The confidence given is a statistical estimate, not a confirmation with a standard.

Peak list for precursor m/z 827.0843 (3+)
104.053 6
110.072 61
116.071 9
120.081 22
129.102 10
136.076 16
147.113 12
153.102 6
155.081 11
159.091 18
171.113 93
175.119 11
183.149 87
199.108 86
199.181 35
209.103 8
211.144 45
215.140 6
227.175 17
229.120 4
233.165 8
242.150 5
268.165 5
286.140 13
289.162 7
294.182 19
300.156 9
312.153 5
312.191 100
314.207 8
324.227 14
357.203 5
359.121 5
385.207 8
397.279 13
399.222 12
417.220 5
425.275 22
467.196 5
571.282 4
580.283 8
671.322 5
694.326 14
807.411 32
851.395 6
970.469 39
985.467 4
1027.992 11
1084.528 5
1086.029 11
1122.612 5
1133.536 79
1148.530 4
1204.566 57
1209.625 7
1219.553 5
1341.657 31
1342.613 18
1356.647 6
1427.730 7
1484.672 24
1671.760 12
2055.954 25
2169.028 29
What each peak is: 110.072 = imm H, 136.076 = imm Y, 159.091 = imm W, 171.113 = a2, 175.119 = y1, 183.149 = internal PI-CO, 199.108 = b2, 199.181 = internal IL-CO, 209.103 = internal HA, 211.144 = internal PI, 227.175 = internal IL, 229.120 = internal LD, 286.140 = internal GLD, 289.162 = y2, 294.182 = b3-H2O, 312.191 = b3, 324.227 = internal PIL, 385.207 = internal GLDV, 397.279 = a4, 399.222 = internal LGLD, 417.220 = y3, 425.275 = b4, 580.283 = y4, 671.322 = y10++, 694.326 = y5, 807.411 = y6, 970.469 = y7, 1027.992 = y16++, 1084.528 = y17++, 1133.536 = y8, 1204.566 = y9, 1484.672 = y11
Best candidate: TPILGLDVWE[Methyl]HAYYLNYQNR
ID confidence: likely, 80%
Alternative assignments: TPILGLD[Methyl]VWEHAYYLNYQNR - unlikely, 5%
From protein: Superoxide dismutase [Mn] (sodA, P54375) | Location: 158-177

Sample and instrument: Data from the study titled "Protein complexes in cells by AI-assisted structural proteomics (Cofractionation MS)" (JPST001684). The biological material was derived from Bacillus subtilis subsp. subtilis str. 168. B. subtilis 168 cells crosslinked in cell with DSSO or untreated, lysed, native size-exclusion co-fractionation, trypsin digestion, C18 cleanup; label-free LC-MS/MS on Q Exactive HF with Ultimate 3000, 90 min gradient; MaxQuant peak lists. The peptides result from digestion with trypsin.